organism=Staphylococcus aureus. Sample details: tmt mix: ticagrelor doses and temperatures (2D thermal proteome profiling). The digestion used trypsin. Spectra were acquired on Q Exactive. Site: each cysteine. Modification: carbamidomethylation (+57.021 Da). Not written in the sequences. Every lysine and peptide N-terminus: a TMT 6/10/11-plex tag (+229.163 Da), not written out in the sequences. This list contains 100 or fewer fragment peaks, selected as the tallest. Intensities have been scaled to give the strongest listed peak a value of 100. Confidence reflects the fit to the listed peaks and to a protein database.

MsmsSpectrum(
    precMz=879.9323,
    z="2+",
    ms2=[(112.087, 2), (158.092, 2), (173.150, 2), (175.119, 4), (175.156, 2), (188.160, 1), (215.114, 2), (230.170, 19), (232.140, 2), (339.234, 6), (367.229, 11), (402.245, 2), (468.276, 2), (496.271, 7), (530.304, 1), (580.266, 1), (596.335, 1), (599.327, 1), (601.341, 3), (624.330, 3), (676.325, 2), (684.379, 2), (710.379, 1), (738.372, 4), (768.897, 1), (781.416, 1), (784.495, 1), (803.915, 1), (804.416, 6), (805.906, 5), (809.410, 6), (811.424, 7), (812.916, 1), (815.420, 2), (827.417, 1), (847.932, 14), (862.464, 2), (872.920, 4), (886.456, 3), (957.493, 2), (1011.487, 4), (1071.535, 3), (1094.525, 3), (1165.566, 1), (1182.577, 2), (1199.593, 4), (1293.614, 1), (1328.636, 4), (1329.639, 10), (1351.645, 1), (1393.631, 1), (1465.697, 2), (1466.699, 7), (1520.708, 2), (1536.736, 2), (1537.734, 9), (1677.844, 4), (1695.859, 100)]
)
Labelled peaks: 175.119 is y1 +R, 232.140 is y2 +G, 402.245 is y4 +GI, 530.304 is y5 +Q, 601.341 is y6 +A, 367.229 is b1 +H, 496.271 is b2 +E, 624.330 is b3 +Q, 738.372 is b4 +N, 809.410 is b5 +A, 1011.487 is b7 +AM, 158.092 is y1-NH3, 215.114 is y2-NH3, 684.379 is y7-CH4SO, 815.420 is y8-CH4SO, 886.456 is y9-CH4SO, 957.493 is y10-CH4SO, 1071.535 is y11-CH4SO, 1199.593 is y12-CH4SO, 1328.636 is y13-CH4SO, 1094.525 is b8-CH4SO, 1165.566 is b9-CH4SO, 1293.614 is b10-CH4SO, 339.234 is a1, 468.276 is a2, 596.335 is a3, 710.379 is a4, 781.416 is a5, 847.932 is p-CH4SO²⁺, 112.087 is imm. R-NH3, 230.170 is whole tag
Best candidate: HEQNAAMM[Oxidation]AQGIGR
Assignment confidence: 0.95
Runners-up: HEQNAAM[Oxidation]MAQGIGR - 0.05
Same sequence; the site is what is uncertain.
Backbone bonds with an ion: 11 of 13